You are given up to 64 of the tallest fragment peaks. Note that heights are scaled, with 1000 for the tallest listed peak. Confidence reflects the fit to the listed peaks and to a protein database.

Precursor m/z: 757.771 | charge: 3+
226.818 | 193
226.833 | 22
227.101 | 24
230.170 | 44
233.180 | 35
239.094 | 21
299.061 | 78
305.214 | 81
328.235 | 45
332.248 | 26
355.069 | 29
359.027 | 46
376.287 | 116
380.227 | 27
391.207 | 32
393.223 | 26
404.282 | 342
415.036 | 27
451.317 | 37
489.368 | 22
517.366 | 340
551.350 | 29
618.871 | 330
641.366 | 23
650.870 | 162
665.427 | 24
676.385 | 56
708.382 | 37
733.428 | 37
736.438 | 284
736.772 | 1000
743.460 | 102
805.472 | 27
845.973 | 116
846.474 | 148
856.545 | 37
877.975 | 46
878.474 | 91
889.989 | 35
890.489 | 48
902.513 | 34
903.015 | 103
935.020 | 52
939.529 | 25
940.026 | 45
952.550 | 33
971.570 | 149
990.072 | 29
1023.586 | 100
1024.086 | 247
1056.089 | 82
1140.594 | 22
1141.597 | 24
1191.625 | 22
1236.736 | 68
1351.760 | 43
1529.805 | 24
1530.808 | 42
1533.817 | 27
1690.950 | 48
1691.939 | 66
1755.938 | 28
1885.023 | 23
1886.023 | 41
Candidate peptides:
- [TMTpro]-VLPELN[Deamidated]GK[TMTpro]LTGM[Oxidation]AFR (likely, 70%)
Precursor neutral mass: 2270.291 Da
Fragment matches:
mz,ion
404.28,b1
517.37,b2
618.87,y9-64^2
736.44,prec-64^3
650.87,y9^2
971.57,b6
846.47,y13-64^2 isotope
376.29,a1
845.97,y13-64^2
743.46,b4
878.47,y13^2 isotope
305.21,whole tag
1236.74,y9-64
676.39,y10-64^2
1690.95,y13-64
877.98,y13^2
1351.76,y10-64
708.38,y10^2
856.55,b5
393.22,y3
489.37,a2

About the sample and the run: Peptides were produced with trypsin as the protease. Which instrument? Orbitrap Fusion Lumos.